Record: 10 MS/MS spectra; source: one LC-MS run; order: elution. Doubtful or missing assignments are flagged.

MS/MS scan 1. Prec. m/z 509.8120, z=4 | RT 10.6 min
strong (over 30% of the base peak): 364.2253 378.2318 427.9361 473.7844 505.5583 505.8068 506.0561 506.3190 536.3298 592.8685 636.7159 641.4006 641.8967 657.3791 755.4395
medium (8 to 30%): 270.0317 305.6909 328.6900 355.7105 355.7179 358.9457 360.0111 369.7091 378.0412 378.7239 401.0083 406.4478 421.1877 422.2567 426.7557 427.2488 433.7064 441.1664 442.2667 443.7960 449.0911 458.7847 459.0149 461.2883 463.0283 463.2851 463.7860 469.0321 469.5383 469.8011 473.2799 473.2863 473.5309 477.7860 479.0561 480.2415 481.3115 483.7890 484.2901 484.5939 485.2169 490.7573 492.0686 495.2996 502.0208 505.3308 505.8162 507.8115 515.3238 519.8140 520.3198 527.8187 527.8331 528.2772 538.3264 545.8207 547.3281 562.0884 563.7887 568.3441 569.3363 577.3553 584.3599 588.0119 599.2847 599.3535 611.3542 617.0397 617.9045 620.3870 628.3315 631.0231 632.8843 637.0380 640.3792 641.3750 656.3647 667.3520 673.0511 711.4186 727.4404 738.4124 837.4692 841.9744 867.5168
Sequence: KLREEVPLGQSIARRRK
How sure: very strong
Mods: none | Molecular formula: C87H158N32O24 | Calculated mass: 2035.2127 Da | Mass error: +3.1 ppm | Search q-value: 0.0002 | Neutral mass: 2035.219 Da
Fragment annotation:
| m/z | ion |
|---|---|
| 443.7960 | y7 2+ |
| 507.8115 | y8 2+ |
| 536.3298 | y9 2+ |
| 592.8685 | y10 2+ |
| 641.4006 | y11 2+ |
| 427.9361 | y11 3+ |
| 636.7159 | y16 3+ |
| 477.7860 | y16 4+ |
| 656.3647 | b5 |
| 328.6900 | b5 2+ |
| 755.4395 | b6 |
| 426.7557 | b7 2+ |
| 711.4186 | b13 2+ |
| 867.5168 | b15 2+ |
| 527.8187 | y9-NH3 2+ |
| 584.3599 | y10-NH3 2+ |
| 632.8843 | y11-NH3 2+ |
| 738.4124 | b6-NH3 |
| 369.7091 | b6-NH3 2+ |
| 505.5583 | prec-NH3 4+ |
| 528.2772 | internal LREE |
| 505.8068 | prec-NH3 4+ 13C |
| 506.0561 | prec-NH3 4+ 13C2 |
| 641.8967 | y11 2+ 13C |

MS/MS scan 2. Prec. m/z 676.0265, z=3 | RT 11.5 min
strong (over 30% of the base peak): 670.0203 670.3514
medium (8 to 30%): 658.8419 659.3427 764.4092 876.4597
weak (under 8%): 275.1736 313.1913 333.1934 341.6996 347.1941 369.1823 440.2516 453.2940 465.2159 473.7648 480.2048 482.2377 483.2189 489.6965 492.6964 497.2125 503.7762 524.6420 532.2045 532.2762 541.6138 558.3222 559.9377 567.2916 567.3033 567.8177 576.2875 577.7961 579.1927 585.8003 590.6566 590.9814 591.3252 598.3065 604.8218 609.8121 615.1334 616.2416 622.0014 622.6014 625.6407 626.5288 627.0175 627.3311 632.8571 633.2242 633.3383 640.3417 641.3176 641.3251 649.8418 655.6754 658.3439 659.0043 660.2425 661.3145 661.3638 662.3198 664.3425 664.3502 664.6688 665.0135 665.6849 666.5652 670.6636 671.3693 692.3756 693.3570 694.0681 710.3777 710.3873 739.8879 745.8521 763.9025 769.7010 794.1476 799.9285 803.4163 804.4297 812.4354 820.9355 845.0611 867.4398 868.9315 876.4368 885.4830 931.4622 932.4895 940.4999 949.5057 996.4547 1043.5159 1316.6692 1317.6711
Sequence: QEKNPLPSKETIEQEKQ
How sure: very strong
Mods: none | Molecular formula: C86H144N24O32 | Calculated mass: 2025.0378 Da | Mass error: +9.8 ppm | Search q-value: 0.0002 | Neutral mass: 2025.058 Da
Fragment annotation:
| m/z | ion |
|---|---|
| 275.1736 | y2 |
| 532.2762 | y4 |
| 661.3145 | y5 |
| 1316.6692 | y11 |
| 658.8419 | y11 2+ |
| 763.9025 | y13 2+ |
| 820.9355 | y14 2+ |
| 949.5057 | y16 2+ |
| 633.3383 | y16 3+ |
| 710.3873 | b6 |
| 876.4368 | b15 2+ |
| 940.4999 | b16 2+ |
| 649.8418 | y11-H2O 2+ |
| 812.4354 | y14-NH3 2+ |
| 369.1823 | b3-NH3 |
| 482.2377 | b4-H2O |
| 483.2189 | b4-NH3 |
| 692.3756 | b6-H2O |
| 693.3570 | b6-NH3 |
| 876.4597 | b8-H2O |
| 567.3033 | b10-H2O 2+ |
| 803.4163 | b14-NH3 2+ |
| 867.4398 | b15-H2O 2+ |
| 670.0203 | prec-H2O 3+ |
| 670.3514 | prec-NH3 3+ |
| 313.1913 | internal PSK |
| 659.3427 | y11 2+ 13C |
| 1317.6711 | y11 13C |

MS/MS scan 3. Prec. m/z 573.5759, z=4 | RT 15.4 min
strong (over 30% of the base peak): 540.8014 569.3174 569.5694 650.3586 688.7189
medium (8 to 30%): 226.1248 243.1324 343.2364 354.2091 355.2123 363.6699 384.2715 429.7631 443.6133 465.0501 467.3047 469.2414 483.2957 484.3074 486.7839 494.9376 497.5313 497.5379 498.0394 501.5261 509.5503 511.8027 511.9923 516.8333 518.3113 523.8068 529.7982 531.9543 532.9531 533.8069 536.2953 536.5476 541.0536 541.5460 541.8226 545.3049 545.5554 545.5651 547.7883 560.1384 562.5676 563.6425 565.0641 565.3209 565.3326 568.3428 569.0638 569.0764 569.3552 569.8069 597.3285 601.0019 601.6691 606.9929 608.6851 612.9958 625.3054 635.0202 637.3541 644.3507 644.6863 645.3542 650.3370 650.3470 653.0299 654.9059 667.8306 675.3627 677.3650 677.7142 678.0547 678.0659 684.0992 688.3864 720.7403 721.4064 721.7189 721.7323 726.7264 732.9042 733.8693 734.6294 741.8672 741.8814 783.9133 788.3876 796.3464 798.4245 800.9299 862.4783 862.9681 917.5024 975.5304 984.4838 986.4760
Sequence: KTLPQKIQELKGSQDKHAEL
How sure: very strong
Mods: none | Molecular formula: C100H171N29O32 | Calculated mass: 2290.2645 Da | Mass error: +4.4 ppm | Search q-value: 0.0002 | Neutral mass: 2290.274 Da
Fragment annotation:
| m/z | ion |
|---|---|
| 469.2414 | y4 |
| 597.3285 | y5 |
| 984.4838 | y9 |
| 741.8814 | y13 2+ |
| 798.4245 | y14 2+ |
| 862.4783 | y15 2+ |
| 650.3586 | y17 3+ |
| 721.7323 | y19 3+ |
| 343.2364 | b3 |
| 568.3428 | b5 |
| 533.8069 | b9 2+ |
| 677.7142 | b18 3+ |
| 720.7403 | b19 3+ |
| 243.1324 | y2-H2O |
| 547.7883 | y10-H2O 2+ |
| 917.5024 | y16-H2O 2+ |
| 569.0764 | prec-H2O 4+ |
| 569.3174 | prec-NH3 4+ |
| 569.5694 | prec-NH3 4+ 13C |

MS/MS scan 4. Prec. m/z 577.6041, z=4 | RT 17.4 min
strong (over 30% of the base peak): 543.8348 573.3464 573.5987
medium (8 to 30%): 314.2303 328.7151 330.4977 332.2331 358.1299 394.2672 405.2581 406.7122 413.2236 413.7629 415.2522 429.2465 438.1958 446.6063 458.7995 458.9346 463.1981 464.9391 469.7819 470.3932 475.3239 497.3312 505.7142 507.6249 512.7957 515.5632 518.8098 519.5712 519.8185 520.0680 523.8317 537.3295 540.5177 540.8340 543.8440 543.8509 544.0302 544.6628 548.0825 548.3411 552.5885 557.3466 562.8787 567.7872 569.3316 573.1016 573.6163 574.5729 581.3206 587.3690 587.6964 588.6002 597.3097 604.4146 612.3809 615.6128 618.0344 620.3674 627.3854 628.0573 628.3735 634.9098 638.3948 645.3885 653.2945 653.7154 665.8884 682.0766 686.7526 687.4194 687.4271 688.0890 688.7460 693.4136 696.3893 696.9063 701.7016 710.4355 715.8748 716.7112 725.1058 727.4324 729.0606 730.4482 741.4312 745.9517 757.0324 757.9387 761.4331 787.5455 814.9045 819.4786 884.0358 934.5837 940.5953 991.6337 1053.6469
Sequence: KGKDIKGVSEIVHEGKKIKLT
How sure: strong
Mods: none | Molecular formula: C103H183N29O30 | Calculated mass: 2306.3686 Da | Mass error: +8.1 ppm | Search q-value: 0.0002 | Neutral mass: 2306.387 Da
Fragment annotation:
| m/z | ion |
|---|---|
| 787.5455 | y7 |
| 394.2672 | y7 2+ |
| 458.7995 | y8 2+ |
| 1053.6469 | y9 |
| 741.4312 | y13 2+ |
| 819.4786 | y15 2+ |
| 429.2465 | b4 |
| 727.4324 | b7 |
| 413.7629 | b8 2+ |
| 507.6249 | b14 3+ |
| 569.3316 | b16 3+ |
| 518.8098 | y9-NH3 2+ |
| 512.7957 | b10-H2O 2+ |
| 573.1016 | prec-H2O 4+ |
| 573.3464 | prec-NH3 4+ |
| 573.5987 | prec-NH3 4+ 13C |

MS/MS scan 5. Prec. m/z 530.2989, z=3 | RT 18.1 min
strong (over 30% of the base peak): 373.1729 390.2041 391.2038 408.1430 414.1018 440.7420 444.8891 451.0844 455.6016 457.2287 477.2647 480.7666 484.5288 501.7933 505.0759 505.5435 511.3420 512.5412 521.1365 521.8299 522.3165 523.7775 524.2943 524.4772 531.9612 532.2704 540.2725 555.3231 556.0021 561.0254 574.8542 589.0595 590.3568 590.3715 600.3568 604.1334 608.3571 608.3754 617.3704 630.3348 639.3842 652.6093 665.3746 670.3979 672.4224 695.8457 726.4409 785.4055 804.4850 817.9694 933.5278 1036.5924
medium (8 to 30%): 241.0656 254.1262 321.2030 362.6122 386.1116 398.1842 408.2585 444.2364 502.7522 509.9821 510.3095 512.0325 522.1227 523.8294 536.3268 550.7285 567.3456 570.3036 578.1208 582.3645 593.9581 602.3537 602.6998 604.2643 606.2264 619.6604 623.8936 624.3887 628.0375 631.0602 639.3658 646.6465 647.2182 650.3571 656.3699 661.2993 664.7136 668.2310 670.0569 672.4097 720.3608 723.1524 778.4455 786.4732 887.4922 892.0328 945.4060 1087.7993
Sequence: RLEVGTETIIDKSK
How sure: moderate
Neutral mass: 1587.875 Da
Fragment annotation:
| m/z | ion |
|---|---|
| 477.2647 | y4 |
| 590.3568 | y5 |
| 804.4850 | y7 |
| 933.5278 | y8 |
| 555.3231 | b5 |
| 656.3699 | b6 |
| 785.4055 | b7 |
| 786.4732 | y7-H2O |
| 524.2943 | prec-H2O 3+ |

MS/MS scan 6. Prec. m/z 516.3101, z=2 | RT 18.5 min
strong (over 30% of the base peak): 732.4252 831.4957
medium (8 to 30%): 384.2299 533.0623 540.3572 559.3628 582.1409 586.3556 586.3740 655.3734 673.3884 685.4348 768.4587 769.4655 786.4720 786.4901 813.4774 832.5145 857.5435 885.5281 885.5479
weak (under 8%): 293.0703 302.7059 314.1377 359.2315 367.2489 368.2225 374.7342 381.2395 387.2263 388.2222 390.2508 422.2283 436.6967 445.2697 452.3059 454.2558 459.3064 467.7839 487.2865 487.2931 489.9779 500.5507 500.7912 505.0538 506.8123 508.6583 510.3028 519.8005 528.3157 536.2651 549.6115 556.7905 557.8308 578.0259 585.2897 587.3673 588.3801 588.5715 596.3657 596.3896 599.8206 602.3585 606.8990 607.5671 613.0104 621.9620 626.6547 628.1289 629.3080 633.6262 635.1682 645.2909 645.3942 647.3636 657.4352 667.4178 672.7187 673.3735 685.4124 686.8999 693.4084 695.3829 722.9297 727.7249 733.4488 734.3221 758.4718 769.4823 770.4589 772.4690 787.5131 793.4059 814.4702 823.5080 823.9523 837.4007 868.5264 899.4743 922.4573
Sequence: SLVSKGTLVQ
How sure: very strong
Mods: none | Molecular formula: C45H82N12O15 | Calculated mass: 1030.6023 Da | Mass error: +3.3 ppm | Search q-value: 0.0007 | Neutral mass: 1030.606 Da
Fragment annotation:
| m/z | ion |
|---|---|
| 359.2315 | y3 |
| 645.3942 | y6 |
| 732.4252 | y7 |
| 831.4957 | y8 |
| 387.2263 | b4 |
| 673.3884 | b7 |
| 786.4720 | b8 |
| 885.5479 | b9 |
| 813.4774 | y8-H2O |
| 814.4702 | y8-NH3 |
| 655.3734 | b7-H2O |
| 768.4587 | b8-H2O |
| 868.5264 | b9-NH3 |
| 857.5435 | a9 |

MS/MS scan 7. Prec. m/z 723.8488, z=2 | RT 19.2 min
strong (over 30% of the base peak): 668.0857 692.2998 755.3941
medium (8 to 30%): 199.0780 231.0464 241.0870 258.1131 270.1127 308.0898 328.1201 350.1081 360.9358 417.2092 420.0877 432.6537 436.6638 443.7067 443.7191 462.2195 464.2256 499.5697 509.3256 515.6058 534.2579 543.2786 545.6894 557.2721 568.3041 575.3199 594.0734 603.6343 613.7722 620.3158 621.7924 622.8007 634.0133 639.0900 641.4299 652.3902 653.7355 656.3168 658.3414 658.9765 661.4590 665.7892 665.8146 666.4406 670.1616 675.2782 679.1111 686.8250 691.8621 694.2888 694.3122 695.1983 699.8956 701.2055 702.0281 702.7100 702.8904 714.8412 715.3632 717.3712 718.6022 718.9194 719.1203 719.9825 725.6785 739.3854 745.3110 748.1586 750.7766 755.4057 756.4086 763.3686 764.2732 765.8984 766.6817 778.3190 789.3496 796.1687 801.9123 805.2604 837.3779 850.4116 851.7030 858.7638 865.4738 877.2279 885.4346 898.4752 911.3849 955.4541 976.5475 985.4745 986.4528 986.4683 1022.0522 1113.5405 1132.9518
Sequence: RADGYEPPVQESV
How sure: very strong
Mods: none | Molecular formula: C62H95N17O23 | Calculated mass: 1445.6787 Da | Mass error: +3.0 ppm | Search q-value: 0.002 | Neutral mass: 1445.683 Da
Fragment annotation:
| m/z | ion |
|---|---|
| 462.2195 | y4 |
| 658.3414 | y6 |
| 755.3941 | y7 |
| 692.2998 | b6 |
| 789.3496 | b7 |
| 443.7067 | b8 2+ |
| 985.4745 | b9 |
| 1113.5405 | b10 |
| 557.2721 | b10 2+ |
| 621.7924 | b11 2+ |
| 543.2786 | y5-H2O |
| 675.2782 | b6-NH3 |
| 714.8412 | prec-H2O 2+ |

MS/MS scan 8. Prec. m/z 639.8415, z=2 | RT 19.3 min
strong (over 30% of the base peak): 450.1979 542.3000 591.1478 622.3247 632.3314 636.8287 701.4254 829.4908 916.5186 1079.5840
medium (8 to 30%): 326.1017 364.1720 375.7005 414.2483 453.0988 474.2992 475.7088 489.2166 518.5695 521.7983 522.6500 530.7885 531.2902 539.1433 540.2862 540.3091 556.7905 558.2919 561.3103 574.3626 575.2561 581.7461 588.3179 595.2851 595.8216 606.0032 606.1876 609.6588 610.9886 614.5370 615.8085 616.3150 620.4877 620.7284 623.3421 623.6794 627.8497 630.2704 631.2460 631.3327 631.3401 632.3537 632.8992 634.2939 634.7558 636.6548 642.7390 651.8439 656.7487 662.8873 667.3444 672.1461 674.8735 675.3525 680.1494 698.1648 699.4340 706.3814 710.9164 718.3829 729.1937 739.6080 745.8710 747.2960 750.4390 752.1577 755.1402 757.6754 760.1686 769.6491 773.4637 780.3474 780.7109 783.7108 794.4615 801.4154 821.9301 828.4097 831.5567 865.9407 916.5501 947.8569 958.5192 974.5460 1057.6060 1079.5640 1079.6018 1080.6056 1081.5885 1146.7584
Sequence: AQYSGAQVRVLS
How sure: very strong
Mods: none | Molecular formula: C55H91N17O18 | Calculated mass: 1277.6728 Da | Mass error: -3.4 ppm | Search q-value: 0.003 | Neutral mass: 1277.668 Da
Fragment annotation:
| m/z | ion |
|---|---|
| 474.2992 | y4 |
| 701.4254 | y6 |
| 829.4908 | y8 |
| 916.5186 | y9 |
| 1079.5840 | y10 |
| 540.2862 | y10 2+ |
| 450.1979 | b4 |
| 530.7885 | b10 2+ |
| 531.2902 | y10-H2O 2+ |
| 595.8216 | y11-NH3 2+ |
| 489.2166 | b5-H2O |
| 631.3327 | prec-NH3 2+ |

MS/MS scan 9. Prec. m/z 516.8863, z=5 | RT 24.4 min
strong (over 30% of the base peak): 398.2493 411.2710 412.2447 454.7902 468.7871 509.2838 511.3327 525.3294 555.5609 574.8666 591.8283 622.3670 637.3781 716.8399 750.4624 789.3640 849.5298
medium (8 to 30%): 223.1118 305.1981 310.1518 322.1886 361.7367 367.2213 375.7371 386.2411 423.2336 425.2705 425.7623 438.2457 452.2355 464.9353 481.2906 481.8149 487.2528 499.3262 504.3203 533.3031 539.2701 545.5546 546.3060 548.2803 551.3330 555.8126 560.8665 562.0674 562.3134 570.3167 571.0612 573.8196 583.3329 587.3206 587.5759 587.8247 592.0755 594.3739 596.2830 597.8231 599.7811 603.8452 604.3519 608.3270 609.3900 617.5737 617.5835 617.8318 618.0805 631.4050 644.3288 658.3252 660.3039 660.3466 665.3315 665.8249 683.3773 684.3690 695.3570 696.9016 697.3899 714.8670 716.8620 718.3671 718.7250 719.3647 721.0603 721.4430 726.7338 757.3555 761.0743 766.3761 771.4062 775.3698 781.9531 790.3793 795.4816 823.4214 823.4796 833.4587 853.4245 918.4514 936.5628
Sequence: LSVKAKTAHIVLEDGTKMKGYSFG
How sure: strong
Mods: none | Molecular formula: C116H190N30O34S | Calculated mass: 2579.3781 Da | Mass error: +6.6 ppm | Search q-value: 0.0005 | Neutral mass: 2579.395 Da
Fragment annotation:
| m/z | ion |
|---|---|
| 223.1118 | y2 |
| 658.3252 | y6 |
| 789.3640 | y7 |
| 660.3039 | y12 2+ |
| 716.8399 | y13 2+ |
| 766.3761 | y14 2+ |
| 761.0743 | y21 3+ |
| 499.3262 | b5 |
| 936.5628 | b9 |
| 468.7871 | b9 2+ |
| 525.3294 | b10 2+ |
| 574.8666 | b11 2+ |
| 631.4050 | b12 2+ |
| 781.9531 | b15 2+ |
| 918.4514 | y17-NH3 2+ |
| 823.4796 | b16-H2O 2+ |
| 310.1518 | internal TAH |
| 322.1886 | internal AHI |
| 386.2411 | internal SVKA |
| 423.2336 | internal TAHI |
| 438.2457 | internal KTAH |

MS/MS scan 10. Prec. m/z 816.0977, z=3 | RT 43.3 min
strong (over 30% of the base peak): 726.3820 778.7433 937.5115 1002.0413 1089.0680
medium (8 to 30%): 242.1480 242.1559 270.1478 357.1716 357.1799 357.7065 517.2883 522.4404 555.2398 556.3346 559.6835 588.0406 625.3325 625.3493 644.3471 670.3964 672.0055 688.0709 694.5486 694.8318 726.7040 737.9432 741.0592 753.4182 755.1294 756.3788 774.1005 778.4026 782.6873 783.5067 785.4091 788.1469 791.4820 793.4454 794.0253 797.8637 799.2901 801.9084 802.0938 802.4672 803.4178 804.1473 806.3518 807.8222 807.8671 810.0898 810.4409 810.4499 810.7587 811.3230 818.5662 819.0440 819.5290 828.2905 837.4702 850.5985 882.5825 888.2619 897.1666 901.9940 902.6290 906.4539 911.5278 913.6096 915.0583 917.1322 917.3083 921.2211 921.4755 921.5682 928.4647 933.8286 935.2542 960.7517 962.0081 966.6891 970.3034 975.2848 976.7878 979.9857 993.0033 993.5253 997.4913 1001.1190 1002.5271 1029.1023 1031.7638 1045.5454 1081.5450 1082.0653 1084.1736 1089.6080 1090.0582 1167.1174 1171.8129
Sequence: [Acetyl]-AGVSSEAEAEALAAARERSRLFL
How sure: strong
Mods: acetylation on the N-terminus | Molecular formula: C104H172N32O36 | Calculated mass: 2445.2612 Da | Mass error: +4.1 ppm | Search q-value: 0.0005 | Neutral mass: 2445.271 Da
Fragment annotation:
| m/z | ion |
|---|---|
| 791.4820 | y6 |
| 837.4702 | y15 2+ |
| 901.9940 | y16 2+ |
| 937.5115 | y17 2+ |
| 1002.0413 | y18 2+ |
| 1045.5454 | y19 2+ |
| 1089.0680 | y20 2+ |
| 726.3820 | y20 3+ |
| 1167.1174 | y22 2+ |
| 270.1478 | b3 |
| 357.1799 | b4 |
| 906.4539 | b18 2+ |
| 793.4454 | y14-NH3 2+ |
| 993.5253 | y18-NH3 2+ |
| 555.2398 | b6-H2O |
| 242.1480 | a3 |
| 810.0898 | prec-H2O 3+ |

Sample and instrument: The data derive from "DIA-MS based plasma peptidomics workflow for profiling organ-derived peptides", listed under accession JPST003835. The sample analysed here came from Mus musculus. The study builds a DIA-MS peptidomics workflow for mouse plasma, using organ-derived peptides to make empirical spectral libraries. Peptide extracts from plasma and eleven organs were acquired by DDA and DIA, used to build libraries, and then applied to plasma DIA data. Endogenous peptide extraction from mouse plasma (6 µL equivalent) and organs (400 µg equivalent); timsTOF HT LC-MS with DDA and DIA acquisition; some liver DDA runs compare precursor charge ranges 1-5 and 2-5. Experimental condition: material: liver; extract: endogenous peptide extract. Data were acquired on peptides that had not been treated with a protease. Data acquired on timsTOF HT.